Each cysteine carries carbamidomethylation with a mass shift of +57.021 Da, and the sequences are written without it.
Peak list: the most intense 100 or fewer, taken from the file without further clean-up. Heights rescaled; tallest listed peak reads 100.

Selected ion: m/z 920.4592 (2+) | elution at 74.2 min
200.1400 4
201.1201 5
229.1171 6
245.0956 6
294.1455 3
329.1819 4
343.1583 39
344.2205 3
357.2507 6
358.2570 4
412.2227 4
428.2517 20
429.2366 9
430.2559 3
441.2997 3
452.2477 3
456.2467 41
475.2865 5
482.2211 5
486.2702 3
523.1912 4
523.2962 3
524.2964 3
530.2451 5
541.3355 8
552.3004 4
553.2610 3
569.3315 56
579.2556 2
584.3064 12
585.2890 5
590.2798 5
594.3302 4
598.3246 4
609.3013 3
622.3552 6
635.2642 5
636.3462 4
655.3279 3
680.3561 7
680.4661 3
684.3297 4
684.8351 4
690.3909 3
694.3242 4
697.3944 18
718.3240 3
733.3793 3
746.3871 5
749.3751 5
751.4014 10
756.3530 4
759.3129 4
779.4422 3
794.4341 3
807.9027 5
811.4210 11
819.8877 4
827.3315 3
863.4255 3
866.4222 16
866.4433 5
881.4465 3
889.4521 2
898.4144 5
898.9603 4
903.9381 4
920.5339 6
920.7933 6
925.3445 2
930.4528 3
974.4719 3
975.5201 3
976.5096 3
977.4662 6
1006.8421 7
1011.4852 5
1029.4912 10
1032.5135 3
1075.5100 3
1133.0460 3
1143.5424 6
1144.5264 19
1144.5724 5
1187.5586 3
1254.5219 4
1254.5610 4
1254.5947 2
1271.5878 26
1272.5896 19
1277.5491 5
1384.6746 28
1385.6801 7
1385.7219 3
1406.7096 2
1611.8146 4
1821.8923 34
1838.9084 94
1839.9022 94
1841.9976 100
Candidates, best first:
#1 VENILQNYDEFTNLK (confidence 0.99)
Mods: none
Error: -0.6 ppm
Intensity explained: 48%
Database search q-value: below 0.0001
Species: Flavobacterium johnsoniae
Peak annotations: 1839.9022 = precursor; 569.3315 = b5; 456.2467 = b4; 343.1583 = b3; 1384.6746 = y11; 1271.5878 = y10; 428.2517 = a4; 1272.5896 = y10 isotope; 697.3944 = b6; 866.4222 = y7; 811.4210 = b7; 1029.4912 = y8; 751.4014 = y6; 541.3355 = a5; 1385.6801 = y11 isotope; 680.3561 = b6-NH3; 622.3552 = y5; 1143.5424 = y9; 229.1171 = b2; 475.2865 = y4; 201.1201 = a2; 1011.4852 = y8-H2O; 749.3751 = y12^2; 329.1819 = TNL internal; 684.8351 = y11-NH3^2 isotope; 1254.5610 = y10-NH3; 552.3004 = b5-NH3; 684.3297 = y11-NH3^2; 1611.8146 = y13; 733.3793 = y6-H2O

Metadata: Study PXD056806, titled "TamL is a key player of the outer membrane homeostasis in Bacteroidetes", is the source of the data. Sample species: Flavobacterium johnsoniae. Experimental condition: medium: CYE medium. Proteins were cut into peptides with trypsin. Tandem mass spectra were obtained on timsTOF Pro.